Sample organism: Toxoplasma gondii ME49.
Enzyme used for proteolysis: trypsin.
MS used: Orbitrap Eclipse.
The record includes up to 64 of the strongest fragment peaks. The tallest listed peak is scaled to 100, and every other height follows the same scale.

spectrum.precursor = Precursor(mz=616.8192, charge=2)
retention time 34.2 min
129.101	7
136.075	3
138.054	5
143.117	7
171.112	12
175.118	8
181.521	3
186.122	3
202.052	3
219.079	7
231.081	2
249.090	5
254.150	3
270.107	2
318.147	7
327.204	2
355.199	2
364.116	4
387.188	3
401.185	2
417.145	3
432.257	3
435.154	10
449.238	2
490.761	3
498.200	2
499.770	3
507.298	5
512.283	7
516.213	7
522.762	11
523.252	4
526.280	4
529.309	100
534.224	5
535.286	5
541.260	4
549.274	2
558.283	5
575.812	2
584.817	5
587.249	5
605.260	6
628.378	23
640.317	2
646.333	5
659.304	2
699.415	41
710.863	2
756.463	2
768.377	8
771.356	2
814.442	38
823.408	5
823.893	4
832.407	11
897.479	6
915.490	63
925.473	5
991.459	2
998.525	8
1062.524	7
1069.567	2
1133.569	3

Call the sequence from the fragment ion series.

Precursor m/z = 616.8192, charge = 2+, neutral mass = 1231.624 Da.

y series from the C-terminal end, starting value H2O + H+ (19.018):
y1 175.118: +156.100 = R
y(n) 432.257: +257.139 = a mass that would fit E + K, or R + T
y(n) 529.309: +97.052 = P
y(n) 628.378: +99.069 = V
y(n) 699.415: +71.037 = A
y(n) 814.442: +115.027 = D
y(n) 915.490: +101.048 = T
y(n) 1062.524: +147.034 = M(+15.99)
y(n) 1133.569: +71.045 = A
MH+ - last y ion: 99.06 = V

b series, read from the N-terminus, beginning at a proton (1.007):
b2 171.112: +170.105 = a mass that would fit A + V, or G + L/I
b3 318.147: +147.035 = M(+15.99)
b5 534.224: +216.077 = a mass that would fit D + T, or E + S
b6 605.260: +71.036 = A

These singly charged ions give only part of the sequence: VAM[+15.9949]TDAVP[257.139 Da]R.

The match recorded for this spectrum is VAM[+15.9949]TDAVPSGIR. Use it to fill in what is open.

The gap of 257.139 is SGI, calculated 257.138.
Peptide mass: 1231.623 Da (calculated).

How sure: 99%
Annotated peaks: 143.117 a_2, 171.112 b_2, 175.118 y_1, 219.079 int. AM[+15.9949], 231.081 int. M[+15.9949]T-H2O, 249.090 int. M[+15.9949]T, 254.150 b_3-CH4SO, 318.147 b_3, 355.199 b_4-CH4SO, 364.116 int. M[+15.9949]TD, 387.188 int. TDAV, 401.185 b_4-H2O, 432.257 y_4, 435.154 int. AM[+15.9949]TD, 512.283 y_5-NH3, 516.213 b_5-H2O, 522.762 y_10-H2O++, 523.252 y_10-NH3++, 529.309 y_5, 534.224 b_5, 541.260 b_6-CH4SO, 558.283 y_11-H2O++, 584.817 prec-CH4SO++, 587.249 b_6-H2O, 605.260 b_6, 628.378 y_6, 699.415 y_7, 814.442 y_8, 897.479 y_9-H2O, 915.490 y_9, 998.525 y_10-CH4SO, 1062.524 y_10, 1069.567 y_11-CH4SO, 1133.569 y_11